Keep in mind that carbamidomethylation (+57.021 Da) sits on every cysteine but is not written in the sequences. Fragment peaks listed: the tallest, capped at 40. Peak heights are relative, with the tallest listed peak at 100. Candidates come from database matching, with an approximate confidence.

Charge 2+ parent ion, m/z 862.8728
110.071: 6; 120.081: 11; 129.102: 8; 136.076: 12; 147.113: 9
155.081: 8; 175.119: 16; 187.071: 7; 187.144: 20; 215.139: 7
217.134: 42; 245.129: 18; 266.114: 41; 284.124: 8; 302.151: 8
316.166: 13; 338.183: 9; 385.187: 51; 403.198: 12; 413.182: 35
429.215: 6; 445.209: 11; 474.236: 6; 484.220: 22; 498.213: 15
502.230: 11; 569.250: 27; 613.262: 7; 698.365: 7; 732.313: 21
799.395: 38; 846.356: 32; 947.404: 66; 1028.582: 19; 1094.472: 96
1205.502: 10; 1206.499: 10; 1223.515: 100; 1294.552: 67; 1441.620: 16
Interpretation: EGPFAEFTNYACYR
Confidence: 0.99
Modified residues: only the fixed ones; Mass error: +0.6 ppm; Explained intensity: 80%; Backbone bonds with an ion: 12 of 13; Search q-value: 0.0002; From protein: UbiD family decarboxylase (GQ588_10250, A0A857DJ56); Location: 257-270; Residues whose order the peaks leave open: E1-G2
Assigned peaks:
110.071: 6 [unassigned]; 120.081: 11 [imm F]; 129.102: 8 [unassigned]; 136.076: 12 [imm Y]; 147.113: 9 [unassigned]
155.081: 8 [internal GP]; 175.119: 16 [y1]; 187.071: 7 [b2]; 187.144: 20 [unassigned]; 215.139: 7 [unassigned]
217.134: 42 [internal PF-CO]; 245.129: 18 [internal PF]; 266.114: 41 [b3-H2O]; 284.124: 8 [b3]; 302.151: 8 [internal GPF]
316.166: 13 [internal PFA]; 338.183: 9 [y2]; 385.187: 51 [unassigned]; 403.198: 12 [unassigned]; 413.182: 35 [b4-H2O]
429.215: 6 [unassigned]; 445.209: 11 [internal PFAE]; 474.236: 6 [a5]; 484.220: 22 [b5-H2O]; 498.213: 15 [y3]
502.230: 11 [b5]; 569.250: 27 [y4]; 613.262: 7 [b6-H2O]; 698.365: 7 [unassigned]; 732.313: 21 [y5]
799.395: 38 [unassigned]; 846.356: 32 [y6]; 947.404: 66 [y7]; 1028.582: 19 [unassigned]; 1094.472: 96 [y8]
1205.502: 10 [y9-H2O]; 1206.499: 10 [y9-NH3]; 1223.515: 100 [y9]; 1294.552: 67 [y10]; 1441.620: 16 [y11]

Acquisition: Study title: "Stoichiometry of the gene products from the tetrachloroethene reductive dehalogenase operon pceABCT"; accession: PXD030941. Material from Dehalobacter restrictus was analysed. Cleavage enzyme: trypsin. The fragmentation method was HCD, and the measurements were made on Orbitrap Exploris 480.